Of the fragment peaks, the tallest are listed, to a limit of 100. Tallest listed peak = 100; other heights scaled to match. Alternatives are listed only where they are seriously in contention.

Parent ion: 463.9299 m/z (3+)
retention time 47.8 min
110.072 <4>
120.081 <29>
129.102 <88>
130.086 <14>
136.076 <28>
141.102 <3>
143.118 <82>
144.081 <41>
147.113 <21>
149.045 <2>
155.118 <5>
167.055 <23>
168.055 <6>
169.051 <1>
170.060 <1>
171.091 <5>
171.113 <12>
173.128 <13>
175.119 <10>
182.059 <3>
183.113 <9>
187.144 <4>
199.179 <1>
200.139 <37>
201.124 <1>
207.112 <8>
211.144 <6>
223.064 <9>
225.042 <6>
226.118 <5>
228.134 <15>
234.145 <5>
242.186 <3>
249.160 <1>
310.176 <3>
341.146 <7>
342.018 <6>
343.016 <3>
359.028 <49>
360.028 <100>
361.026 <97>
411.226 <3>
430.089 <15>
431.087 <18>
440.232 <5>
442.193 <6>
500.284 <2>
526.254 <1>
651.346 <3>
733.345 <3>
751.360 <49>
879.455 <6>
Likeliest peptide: GLNILKPQDTYK - secure, 99%
Mods: none; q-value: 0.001; Residues whose order the peaks leave open: G1-L2, N3-L5, P7-Q8
Annotated peaks:
- y1, 147.113
- y2, 310.176
- y3, 411.226
- y4, 526.254
- y6, 751.360
- y7, 879.455
- y7(2+), 440.232
- b2, 171.113
- y1-H2O, 129.102
- y1-NH3, 130.086
- y6-H2O, 733.345
- a2, 143.118
- int PQD, 341.146
- int PQDT, 442.193
- Imm-Y, 136.076

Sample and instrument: Taxonomy: Arabidopsis thaliana. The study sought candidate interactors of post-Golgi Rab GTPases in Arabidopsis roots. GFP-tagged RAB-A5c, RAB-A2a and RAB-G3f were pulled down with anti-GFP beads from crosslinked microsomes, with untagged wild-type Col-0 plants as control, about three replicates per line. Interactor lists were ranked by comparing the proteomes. Conditions of this sample: strain: Col-0; material: roots; treatment: naphthyl acetic acid; dose: 5 µM; time: 3 days after treatment (17 days growth); medium: 0.3x Murashige and Skoog, 1% sucrose, liquid; extract: anti-GFP co-immunoprecipitation of crosslinked microsomes. Cleaved with trypsin. Instrument = Q Exactive.